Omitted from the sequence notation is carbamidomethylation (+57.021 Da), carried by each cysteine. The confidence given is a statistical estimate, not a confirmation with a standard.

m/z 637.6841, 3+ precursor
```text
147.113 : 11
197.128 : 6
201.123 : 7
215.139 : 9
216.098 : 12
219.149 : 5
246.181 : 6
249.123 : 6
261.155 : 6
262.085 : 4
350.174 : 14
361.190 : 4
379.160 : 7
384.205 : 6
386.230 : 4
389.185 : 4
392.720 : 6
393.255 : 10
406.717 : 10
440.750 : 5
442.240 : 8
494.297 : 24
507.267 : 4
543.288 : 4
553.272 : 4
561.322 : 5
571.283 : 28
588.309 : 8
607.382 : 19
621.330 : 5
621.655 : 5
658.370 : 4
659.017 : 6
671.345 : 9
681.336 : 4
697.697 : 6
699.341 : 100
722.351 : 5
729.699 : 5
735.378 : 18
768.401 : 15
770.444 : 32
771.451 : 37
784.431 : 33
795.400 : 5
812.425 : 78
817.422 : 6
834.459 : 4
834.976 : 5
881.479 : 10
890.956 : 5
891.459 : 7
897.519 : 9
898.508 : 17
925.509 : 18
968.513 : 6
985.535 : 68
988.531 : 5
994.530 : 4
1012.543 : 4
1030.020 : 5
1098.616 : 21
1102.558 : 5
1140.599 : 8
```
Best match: GRDLEQILSQYITFVK selected as M+1 (confidence 90%)
Modified residues: none
Formula: C87H140N22O26
Backbone bonds with an ion: 12 of 15
Protein match: Uridine-cytidine kinase 2 (UCK2, Q9BZX2)
Location: 175-190
Neutral mass: 1910.030 Da (M+1 peak)
Interpreted peaks: 147.113: y1; 197.128: y3²⁺; 201.123: int LS; 215.139: int IT; 216.098: int SQ; 246.181: y2; 249.123: int TF; 350.174: b6²⁺; 379.160: int SQY; 406.717: b7²⁺; 440.750: y7-H2O²⁺; 442.240: b4; 494.297: y4; 543.288: a5; 553.272: b5-H2O; 571.283: b5; 607.382: y5; 671.345: a6; 681.336: b6-H2O; 699.341: b6; 770.444: y6; 771.451: y6 13C; 784.431: a7; 795.400: b7-NH3; 812.425: b7; 881.479: y7-NH3; 897.519: a8; 898.508: y7; 925.509: b8; 968.513: y8-NH3; 985.535: y8; 994.530: b9-H2O; 1012.543: b9; 1098.616: y9; 1140.599: b10

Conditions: The analysed material came from Homo sapiens. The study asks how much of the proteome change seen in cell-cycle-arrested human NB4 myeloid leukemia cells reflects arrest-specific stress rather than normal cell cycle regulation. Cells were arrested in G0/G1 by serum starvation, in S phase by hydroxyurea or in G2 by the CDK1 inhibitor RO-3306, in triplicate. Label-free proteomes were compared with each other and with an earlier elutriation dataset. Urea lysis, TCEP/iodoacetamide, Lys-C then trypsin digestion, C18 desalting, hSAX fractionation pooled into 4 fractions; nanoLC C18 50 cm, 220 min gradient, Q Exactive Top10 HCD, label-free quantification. Conditions of this sample: strain: NB4; material: cells; medium: RPMI-1640; method: label-free nanoLC-MS/MS, Q Exactive, Top10 HCD. Protein cleavage by trypsin. Fragmentation was done with HCD.